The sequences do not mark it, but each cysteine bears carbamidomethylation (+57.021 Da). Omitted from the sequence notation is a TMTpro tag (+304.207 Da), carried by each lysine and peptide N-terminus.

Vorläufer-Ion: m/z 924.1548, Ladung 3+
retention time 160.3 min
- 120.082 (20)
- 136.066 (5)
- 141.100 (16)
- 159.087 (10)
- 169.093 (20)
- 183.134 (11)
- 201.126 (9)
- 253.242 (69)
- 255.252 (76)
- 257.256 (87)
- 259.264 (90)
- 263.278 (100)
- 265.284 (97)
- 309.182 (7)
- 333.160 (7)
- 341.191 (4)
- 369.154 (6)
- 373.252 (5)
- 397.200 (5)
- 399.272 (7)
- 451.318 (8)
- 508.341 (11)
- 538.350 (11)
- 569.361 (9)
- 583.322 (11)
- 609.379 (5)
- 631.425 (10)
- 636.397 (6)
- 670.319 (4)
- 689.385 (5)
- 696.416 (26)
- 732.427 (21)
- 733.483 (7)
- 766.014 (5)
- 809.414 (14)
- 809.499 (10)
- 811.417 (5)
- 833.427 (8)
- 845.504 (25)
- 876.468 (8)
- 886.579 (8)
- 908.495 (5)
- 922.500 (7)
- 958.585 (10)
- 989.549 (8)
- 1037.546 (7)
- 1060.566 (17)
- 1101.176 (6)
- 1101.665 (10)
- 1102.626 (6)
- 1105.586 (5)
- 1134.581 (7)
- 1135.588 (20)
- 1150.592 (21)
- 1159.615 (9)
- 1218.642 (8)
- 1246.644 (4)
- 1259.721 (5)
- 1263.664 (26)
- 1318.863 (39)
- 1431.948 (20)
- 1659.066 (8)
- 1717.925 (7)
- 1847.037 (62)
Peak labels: 451.318 (y1); 508.341 (y2); 636.397 (y3); 1135.588 (y8); 583.322 (b2); 809.414 (b4); 922.500 (b5); 1150.592 (b7); 1263.664 (b8); 1246.644 (b8-NH3); 120.082 (immonium F)
Peptide call: MFPELNNLLGTTPDGTEQGK - strong
Theoretical neutral mass: 2769.4504 Da; Error: -2.8 ppm; Share of listed intensity explained: 12%; Bonds covered: 9 of 19; Measured neutral mass: 2769.443 Da; Stretches of unproven order: M1-F2, P3-E4, L9-T12, P13-E17
Another precursor seems to contribute: AQVEIITDGEEPAEMIQVLGPKPALK (4+, m/z 923.03): 845.504 (b5); 958.585 (b6); 1318.863 (y7); 1431.948 (y8); 1659.066 (y10)

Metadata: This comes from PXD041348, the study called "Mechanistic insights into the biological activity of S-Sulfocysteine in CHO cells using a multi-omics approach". Sample origin: Cricetulus griseus. Conditions of this sample: run type: fraction series; strain: CHO-K1 GS; material: cells; extract: tryptic peptides, high pH reversed-phase fraction; fraction: fraction 3. The peptides come from proteins digested with trypsin. Instrument used: timsTOF Pro.